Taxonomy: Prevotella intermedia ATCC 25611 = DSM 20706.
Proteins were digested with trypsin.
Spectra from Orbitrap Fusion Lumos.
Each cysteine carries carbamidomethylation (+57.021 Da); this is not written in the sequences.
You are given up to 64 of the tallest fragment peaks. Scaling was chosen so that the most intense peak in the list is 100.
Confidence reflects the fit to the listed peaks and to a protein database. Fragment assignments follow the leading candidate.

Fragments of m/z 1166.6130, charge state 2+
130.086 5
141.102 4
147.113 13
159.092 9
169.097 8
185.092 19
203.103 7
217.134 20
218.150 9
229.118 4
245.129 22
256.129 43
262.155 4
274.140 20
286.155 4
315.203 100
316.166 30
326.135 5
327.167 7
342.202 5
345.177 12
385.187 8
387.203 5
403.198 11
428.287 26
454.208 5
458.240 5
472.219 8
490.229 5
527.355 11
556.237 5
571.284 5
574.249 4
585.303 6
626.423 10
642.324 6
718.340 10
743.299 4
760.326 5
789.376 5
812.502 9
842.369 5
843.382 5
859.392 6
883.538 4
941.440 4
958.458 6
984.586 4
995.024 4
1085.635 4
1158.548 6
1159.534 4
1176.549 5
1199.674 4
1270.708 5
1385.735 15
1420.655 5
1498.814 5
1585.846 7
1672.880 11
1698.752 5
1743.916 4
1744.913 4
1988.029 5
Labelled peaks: y1 at 147.113 | y2 at 218.150 | y3 at 315.203 | y4 at 428.287 | y5 at 527.355 | y6 at 626.423 | y7 at 812.502 | y8 at 883.538 | y9 at 984.586 | y10 at 1085.635 | y11 at 1199.674 | y12 at 1270.708 | y13 at 1385.735 | y14 at 1498.814 | y15 at 1585.846 | b2 at 203.103 | b3 at 274.140 | b4 at 345.177 | y1-17 at 130.086 | b2-18 at 185.092 | b3-18 at 256.129 | b4-18 at 327.167 | internal AP-28 at 141.102 | internal AP at 169.097 | internal ID at 229.118 | internal WV at 286.155 | internal FAP at 316.166 | internal SFAP at 403.198 | internal TAWV at 458.240 | imm(W) at 159.092
First choice: TTAASFAPSIDANTTAWVVIPAK (99%)
Mods: none; Elemental formula: C106H166N26O33; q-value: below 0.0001; From protein: Serine protease (CLI71_05070, A0A2A6EGD7); Location: 108-130; Organism: Prevotella intermedia; Observed mass: 2331.211 Da; Order not shown by the fragments: S5-P8